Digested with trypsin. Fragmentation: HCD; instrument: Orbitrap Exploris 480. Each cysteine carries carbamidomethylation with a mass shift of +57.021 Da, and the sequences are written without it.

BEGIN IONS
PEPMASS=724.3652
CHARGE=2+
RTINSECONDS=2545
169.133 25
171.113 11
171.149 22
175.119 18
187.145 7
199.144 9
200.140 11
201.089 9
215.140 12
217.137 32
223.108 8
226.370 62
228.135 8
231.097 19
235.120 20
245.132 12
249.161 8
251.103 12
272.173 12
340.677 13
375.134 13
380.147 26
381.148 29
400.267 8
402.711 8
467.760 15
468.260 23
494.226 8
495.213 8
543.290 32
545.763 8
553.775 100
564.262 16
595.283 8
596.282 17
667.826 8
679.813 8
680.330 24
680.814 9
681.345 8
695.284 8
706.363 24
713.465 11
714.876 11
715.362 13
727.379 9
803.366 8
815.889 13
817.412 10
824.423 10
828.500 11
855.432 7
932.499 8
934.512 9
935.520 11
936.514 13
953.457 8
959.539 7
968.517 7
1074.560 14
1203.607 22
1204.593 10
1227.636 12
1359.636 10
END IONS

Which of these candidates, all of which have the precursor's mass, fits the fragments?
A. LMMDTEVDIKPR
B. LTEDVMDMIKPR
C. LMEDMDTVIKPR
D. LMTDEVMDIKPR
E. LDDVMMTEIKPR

Choice C, LMEDMDTVIKPR. Matched b and y ion counts: 6 for A, 5 for B, 10 for C, 6 for D and 4 for E.

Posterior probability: 0.99
Fragment matches:
175.119  y1
217.137  a2
245.132  b2
272.173  y2
400.267  y3
667.826  y11++
713.465  y6
715.362  precursor-H2O++
828.500  y7
959.539  y8
1074.560  y9
1203.607  y10